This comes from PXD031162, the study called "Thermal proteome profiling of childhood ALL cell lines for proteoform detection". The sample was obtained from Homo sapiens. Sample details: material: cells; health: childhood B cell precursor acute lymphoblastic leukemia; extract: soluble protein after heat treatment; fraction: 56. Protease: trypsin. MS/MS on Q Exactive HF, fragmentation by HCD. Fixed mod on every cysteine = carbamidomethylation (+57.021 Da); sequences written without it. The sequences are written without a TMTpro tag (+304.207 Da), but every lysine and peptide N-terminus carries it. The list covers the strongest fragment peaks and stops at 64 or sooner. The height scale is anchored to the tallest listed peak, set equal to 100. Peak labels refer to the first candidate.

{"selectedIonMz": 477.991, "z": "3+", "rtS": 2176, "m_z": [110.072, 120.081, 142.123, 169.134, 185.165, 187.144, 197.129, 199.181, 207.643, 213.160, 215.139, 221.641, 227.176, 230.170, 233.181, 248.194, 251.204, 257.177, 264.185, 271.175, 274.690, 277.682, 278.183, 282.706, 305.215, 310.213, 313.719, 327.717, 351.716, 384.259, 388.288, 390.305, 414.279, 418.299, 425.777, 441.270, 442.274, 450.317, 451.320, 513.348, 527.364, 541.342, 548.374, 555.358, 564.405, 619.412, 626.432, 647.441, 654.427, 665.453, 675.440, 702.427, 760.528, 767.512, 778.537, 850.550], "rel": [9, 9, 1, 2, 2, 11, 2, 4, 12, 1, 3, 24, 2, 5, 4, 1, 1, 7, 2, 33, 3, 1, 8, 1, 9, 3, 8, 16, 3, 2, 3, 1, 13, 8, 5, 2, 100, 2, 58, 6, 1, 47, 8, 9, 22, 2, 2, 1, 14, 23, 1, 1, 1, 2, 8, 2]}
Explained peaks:
451.32 y1
564.41 y2
282.71 y2²⁺
665.45 y3
778.54 y4
442.27 b1
221.64 b1²⁺
541.34 b2
271.18 b2²⁺
654.43 b3
327.72 b3²⁺
767.51 b4
384.26 b4²⁺
647.44 y3-H2O
760.53 y4-H2O
850.55 b5-H2O
425.78 b5-H2O²⁺
414.28 a1
513.35 a2
626.43 a3
185.17 internal VL-CO
187.14 internal LT-CO
197.13 internal LT-H2O
199.18 internal LL-CO
213.16 internal VL
215.14 internal LT
227.18 internal LL
110.07 imm H
305.22 intact tag
Likeliest peptide: HVLLTLK
Probability: 0.85
Alternatives: HVLLTIK (confidence 0.15)
I/L variants: identical fragment masses.
PTMs: only the fixed ones
Chemical formula: C55[13C]14H120N12[15N]4O15
Share of listed intensity explained: 80%
Bonds covered: 6 of 6
Measured neutral mass: 1430.951 Da